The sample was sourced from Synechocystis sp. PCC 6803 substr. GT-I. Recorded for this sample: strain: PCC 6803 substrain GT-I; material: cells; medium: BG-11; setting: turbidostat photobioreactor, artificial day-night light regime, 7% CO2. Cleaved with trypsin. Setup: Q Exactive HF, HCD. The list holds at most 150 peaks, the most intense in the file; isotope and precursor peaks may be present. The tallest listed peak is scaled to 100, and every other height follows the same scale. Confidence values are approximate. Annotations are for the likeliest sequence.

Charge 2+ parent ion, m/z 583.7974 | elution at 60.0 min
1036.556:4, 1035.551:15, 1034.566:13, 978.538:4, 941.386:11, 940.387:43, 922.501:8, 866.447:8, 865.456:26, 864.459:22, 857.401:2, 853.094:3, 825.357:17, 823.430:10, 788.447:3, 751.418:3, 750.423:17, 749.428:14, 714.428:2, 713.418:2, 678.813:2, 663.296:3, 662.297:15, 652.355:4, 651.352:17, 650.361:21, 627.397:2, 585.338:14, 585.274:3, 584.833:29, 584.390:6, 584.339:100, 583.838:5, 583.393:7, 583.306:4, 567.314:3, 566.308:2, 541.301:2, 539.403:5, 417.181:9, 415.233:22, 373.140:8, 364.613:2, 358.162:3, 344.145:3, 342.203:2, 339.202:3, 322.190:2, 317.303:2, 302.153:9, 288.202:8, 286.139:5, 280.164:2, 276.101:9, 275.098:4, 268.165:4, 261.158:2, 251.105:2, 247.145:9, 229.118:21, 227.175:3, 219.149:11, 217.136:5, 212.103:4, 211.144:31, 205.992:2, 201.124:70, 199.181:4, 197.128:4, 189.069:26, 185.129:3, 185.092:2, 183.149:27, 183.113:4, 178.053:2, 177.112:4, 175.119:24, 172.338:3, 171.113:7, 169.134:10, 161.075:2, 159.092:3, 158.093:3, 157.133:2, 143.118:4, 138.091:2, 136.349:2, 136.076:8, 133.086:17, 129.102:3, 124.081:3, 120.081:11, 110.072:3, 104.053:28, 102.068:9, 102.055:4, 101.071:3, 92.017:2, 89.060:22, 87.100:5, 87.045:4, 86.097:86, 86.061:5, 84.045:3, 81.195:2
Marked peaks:
86.097,immonium L/I
87.100,immonium L/I iso1
104.053,immonium M
120.081,immonium F
158.093,y1-NH3
161.075,a2
175.119,y1
189.069,b2
286.139,int. GLD
302.153,b3
322.190,y2
417.181,b4
651.352,y5
652.355,y5 iso1
750.423,y6
865.456,y7
978.538,y8
1035.551,y9
1036.556,y9 iso1
Top hit: MGLDVSQ[Deamidated]LFR
Reliability: 95%
Mods: deamidation on Q7; Precursor error: +0.1 ppm; Matched intensity: 27%; Bond coverage: 7 of 9; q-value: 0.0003; Protein match: Trigger factor (tig, Q55511); Organism: Synechocystis sp.; Order taken from the database: S6-L8